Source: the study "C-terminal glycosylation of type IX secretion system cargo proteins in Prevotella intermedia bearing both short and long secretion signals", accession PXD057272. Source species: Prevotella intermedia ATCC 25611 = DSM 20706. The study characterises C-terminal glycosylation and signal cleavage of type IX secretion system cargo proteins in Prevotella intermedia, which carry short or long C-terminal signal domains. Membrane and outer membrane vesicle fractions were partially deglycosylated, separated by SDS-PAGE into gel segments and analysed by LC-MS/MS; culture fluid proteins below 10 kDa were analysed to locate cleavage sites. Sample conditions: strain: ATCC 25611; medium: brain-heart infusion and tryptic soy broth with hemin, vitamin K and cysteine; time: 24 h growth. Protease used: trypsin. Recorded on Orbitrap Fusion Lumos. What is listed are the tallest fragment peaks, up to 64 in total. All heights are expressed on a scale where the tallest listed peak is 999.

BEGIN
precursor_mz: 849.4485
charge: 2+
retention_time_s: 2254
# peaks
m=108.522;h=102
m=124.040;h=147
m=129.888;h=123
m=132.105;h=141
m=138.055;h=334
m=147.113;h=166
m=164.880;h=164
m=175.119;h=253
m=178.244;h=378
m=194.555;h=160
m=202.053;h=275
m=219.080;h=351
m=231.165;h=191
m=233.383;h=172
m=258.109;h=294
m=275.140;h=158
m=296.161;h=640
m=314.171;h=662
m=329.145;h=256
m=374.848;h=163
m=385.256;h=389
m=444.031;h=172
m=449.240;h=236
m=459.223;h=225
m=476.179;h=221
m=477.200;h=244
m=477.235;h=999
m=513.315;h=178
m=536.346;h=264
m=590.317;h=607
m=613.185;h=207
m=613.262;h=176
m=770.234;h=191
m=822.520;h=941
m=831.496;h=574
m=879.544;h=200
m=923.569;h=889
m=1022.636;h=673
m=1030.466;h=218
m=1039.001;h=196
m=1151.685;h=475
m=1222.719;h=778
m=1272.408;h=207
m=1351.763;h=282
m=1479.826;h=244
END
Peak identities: 175.12: y1 +R, 385.26: y3 +PI, 513.32: y4 +Q, 822.52: y7 +PLV, 923.57: y8 +T, 1022.64: y9 +V, 1151.69: y10 +E, 1222.72: y11 +A, 1351.76: y12 +E, 1479.83: y13 +Q, 219.08: b2 +AM(+15.99), 476.18: b4 +QE, 329.15: int QEA
Sequence: AM(+15.99)QEAEVTPLVQPIR (confidence 99%)
Elemental formula: C73H124N20O24S
Monoisotopic mass: 1696.8818 Da
Matched intensity: 40%
Cleavages seen: 10 of 14
Protein: Peptidase T (pepT, A0A2A6EH26)
Organism: Prevotella intermedia
Neutral mass: 1696.882 Da
Order taken from the database: A1-M2, P9-V11, P13-I14